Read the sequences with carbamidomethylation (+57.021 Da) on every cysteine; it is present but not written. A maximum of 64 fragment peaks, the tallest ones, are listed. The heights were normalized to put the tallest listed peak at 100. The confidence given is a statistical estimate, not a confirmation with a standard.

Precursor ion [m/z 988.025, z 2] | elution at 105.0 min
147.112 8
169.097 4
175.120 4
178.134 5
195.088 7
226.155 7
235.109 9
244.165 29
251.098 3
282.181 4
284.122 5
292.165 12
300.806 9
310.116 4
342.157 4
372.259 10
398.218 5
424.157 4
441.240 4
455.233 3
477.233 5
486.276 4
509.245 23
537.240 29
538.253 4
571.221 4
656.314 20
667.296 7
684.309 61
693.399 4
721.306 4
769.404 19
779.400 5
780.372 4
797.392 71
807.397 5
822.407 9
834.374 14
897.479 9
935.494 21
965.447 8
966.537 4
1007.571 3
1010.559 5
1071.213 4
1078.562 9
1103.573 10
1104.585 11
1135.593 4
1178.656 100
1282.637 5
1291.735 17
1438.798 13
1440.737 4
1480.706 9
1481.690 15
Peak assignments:
147.112,y1
244.165,y2
372.259,y3
693.399,y6
897.479,y8
1010.559,y9
1178.656,y11
1291.735,y12
1438.798,y13
537.240,b5
684.309,b6
797.392,b7
1078.562,b10
1135.593,b11
1282.637,b12
1440.737,b14
226.155,y2-H2O
780.372,b7-NH3
509.245,a5
656.314,a6
169.097,PA internal
195.088,GH internal
282.181,IPA internal
292.165,YK internal
310.116,DGH internal
342.157,GHF internal
398.218,HFI internal
424.157,NDGH internal
Peptide: LNDGHFIPALGFGTYKPK - 99%
PTMs: none | Formula: C94H139N23O24 | Monoisotopic mass: 1974.0363 Da | Share of listed intensity explained: 70% | Bonds covered: 11 of 17 | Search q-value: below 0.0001 | Order not fixed by the main ion series: L1-H5, P8-A9, G13-T14

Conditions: Derived from Rattus norvegicus. The sample: strain: Sprague-Dawley; material: liver; treatment: none (standard diet alone); dose: 0 mg/kg body weight; medium: standard diet; time: 12 weeks. Cleavage enzyme: trypsin. Mass spectrometer Q Exactive, fragmentation HCD.